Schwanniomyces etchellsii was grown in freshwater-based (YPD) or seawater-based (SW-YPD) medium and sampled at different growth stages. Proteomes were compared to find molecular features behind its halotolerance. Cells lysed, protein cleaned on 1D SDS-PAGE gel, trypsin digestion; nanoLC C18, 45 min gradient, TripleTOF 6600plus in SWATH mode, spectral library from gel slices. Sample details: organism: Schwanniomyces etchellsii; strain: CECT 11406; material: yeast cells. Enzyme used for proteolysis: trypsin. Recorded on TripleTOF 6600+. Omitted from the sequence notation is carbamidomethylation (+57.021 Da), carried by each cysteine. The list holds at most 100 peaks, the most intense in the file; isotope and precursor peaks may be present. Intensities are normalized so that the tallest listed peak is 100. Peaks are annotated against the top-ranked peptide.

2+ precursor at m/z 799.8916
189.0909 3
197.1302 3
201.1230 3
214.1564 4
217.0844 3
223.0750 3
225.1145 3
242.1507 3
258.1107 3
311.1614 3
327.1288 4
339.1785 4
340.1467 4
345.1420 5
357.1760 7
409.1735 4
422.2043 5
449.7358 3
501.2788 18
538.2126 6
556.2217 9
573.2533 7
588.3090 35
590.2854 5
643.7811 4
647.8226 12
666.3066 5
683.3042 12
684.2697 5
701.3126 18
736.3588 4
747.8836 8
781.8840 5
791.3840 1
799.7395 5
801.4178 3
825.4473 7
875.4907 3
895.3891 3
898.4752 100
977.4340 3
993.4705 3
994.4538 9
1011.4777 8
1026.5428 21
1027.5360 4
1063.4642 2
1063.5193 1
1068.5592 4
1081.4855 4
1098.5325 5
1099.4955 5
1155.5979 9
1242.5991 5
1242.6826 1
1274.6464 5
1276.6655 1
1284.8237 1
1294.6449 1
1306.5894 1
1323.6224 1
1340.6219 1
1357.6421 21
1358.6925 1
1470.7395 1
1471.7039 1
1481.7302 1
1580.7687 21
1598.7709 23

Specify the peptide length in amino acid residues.
14 residues in total.

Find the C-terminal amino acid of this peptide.
Arginine [R].

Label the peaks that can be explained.
y8 = 898.48; y5 = 588.31; y12 = 1357.64; y9 = 1026.54; y4 = 501.28; b6 = 701.31; b6-H2O = 683.30; b9-NH3 = 994.45; b5-NH3 = 556.22; y10 = 1155.60; b9 = 1011.48; b5 = 573.25; b3 = 357.18; internal SEQ = 345.14; y11 = 1242.60; internal SEQ-H2O = 327.13; b10-NH3 = 1081.49; a2 = 214.16; b3-NH3 = 340.15; b8-NH3 = 895.39; y8++ = 449.74; b2 = 242.15; internal EQ = 258.11; b9-H2O = 993.47; internal SE = 217.08; b12-NH3 = 1306.59; b12 = 1323.62; y12-NH3 = 1340.62; y13 = 1470.74; prec-NH3++ = 791.38

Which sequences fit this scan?
QLDSEQPNVSPQTR
Confidence in the match: high, 99%

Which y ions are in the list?
y4, y5, y8, y9, y10, y11, y12 and y13.